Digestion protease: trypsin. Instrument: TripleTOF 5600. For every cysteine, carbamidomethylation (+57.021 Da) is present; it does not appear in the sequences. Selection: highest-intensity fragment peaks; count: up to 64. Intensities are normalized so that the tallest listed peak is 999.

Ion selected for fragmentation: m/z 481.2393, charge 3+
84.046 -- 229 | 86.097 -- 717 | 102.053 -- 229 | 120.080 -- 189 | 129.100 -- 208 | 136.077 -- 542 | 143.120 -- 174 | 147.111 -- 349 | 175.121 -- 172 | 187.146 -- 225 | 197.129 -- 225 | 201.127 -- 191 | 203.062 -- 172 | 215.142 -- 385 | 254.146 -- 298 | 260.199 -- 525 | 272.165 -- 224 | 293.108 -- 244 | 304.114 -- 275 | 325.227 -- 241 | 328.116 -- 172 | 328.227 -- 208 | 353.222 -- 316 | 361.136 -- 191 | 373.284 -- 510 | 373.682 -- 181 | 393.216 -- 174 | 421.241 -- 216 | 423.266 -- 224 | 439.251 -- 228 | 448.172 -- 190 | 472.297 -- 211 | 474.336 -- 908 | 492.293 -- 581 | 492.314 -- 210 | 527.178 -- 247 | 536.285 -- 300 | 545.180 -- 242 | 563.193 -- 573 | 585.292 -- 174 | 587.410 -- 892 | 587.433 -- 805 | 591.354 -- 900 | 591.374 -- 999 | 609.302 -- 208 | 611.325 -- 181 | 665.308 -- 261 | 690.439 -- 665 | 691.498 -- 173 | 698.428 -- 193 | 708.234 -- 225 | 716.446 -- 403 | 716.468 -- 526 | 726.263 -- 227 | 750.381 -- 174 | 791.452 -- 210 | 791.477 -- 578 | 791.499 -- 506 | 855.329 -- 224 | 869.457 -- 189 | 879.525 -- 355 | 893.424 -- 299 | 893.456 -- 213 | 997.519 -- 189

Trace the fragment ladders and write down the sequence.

The precursor, m/z 481.2393 with charge state 3+, has neutral mass 1440.696 Da.

Reading the y ions from the C-terminus, with water plus a proton (19.018) as the start:
y1 147.111: +128.093 = K
y2 260.199: +113.088 = L/I
y3 373.284: +113.085 = L/I
y4 474.336: +101.052 = T
y5 587.410: +113.074 = L/I
y6 716.446: +129.036 = E
y7 879.525: +163.079 = Y
Step from the last y ion to MH+: 562.18 = a gap, left open

b ladder (N-terminus first), start = proton (1.007):
b(n) 304.114: +303.107 = a gap, left open
b(n) 448.172: +144.058 = perhaps G + S (order unknown)
b(n) 563.193: +115.021 = D
b(n) 726.263: +163.070 = Y

So far the sequence reads [303.107 Da][144.058 Da]DYELTLLK, with masses in place of the unread parts. Leu and Ile weigh the same, so both are written L.

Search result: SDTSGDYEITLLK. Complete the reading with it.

303.107 = SDT (calculated 303.107)
144.058 = SG (calculated 144.053)
The peptide's calculated mass is 1440.698 Da.

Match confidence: high, 99%
Identified fragments: [(147.11, "y(1)"), (260.20, "y(2)"), (373.28, "y(3)"), (187.15, "y(3) 2+"), (474.34, "y(4)"), (587.41, "y(5)"), (716.45, "y(6)"), (879.53, "y(7)"), (304.11, "b(3)"), (448.17, "b(5)"), (563.19, "b(6)"), (726.26, "b(7)"), (611.33, "y(11)-H2O 2+"), (545.18, "b(6)-H2O"), (708.23, "b(7)-H2O"), (328.23, "internal ITL"), (361.14, "internal DTSG"), (84.05, "immonium E-H2O"), (86.10, "immonium L/I"), (136.08, "immonium Y")]